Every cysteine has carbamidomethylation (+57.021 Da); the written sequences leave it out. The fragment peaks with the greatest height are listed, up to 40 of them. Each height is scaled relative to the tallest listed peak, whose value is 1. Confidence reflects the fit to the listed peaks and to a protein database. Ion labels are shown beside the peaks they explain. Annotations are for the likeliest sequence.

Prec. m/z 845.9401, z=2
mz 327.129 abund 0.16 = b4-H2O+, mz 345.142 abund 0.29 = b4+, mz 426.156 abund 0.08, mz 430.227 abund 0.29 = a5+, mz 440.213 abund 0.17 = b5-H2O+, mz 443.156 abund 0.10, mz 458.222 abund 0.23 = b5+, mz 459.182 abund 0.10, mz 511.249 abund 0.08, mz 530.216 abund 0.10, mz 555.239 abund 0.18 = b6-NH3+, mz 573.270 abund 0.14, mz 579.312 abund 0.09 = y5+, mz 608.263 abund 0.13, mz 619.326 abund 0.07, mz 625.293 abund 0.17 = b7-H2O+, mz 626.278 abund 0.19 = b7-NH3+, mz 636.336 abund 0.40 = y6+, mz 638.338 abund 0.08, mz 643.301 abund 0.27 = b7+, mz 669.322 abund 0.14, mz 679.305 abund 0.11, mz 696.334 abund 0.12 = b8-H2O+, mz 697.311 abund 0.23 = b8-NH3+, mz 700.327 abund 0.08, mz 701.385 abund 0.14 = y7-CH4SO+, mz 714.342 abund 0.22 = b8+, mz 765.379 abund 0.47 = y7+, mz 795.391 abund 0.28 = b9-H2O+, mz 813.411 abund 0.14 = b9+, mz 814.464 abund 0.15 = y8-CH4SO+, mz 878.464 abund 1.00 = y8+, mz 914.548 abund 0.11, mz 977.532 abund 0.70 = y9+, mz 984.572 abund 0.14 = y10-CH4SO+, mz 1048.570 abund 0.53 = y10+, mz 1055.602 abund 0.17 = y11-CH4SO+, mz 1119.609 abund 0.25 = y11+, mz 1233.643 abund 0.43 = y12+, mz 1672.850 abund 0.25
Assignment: GATDINAAVLEGTAM[+15.9949]LK
Posterior probability: 99%
Runners-up: none close
Modifications: oxidation on M15 | Formula: C71H123N19O26S | Cleavages seen: 9 of 16 | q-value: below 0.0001

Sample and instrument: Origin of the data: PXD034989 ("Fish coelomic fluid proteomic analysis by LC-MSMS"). Proteolysis: trypsin. Instrument of acquisition: timsTOF Pro.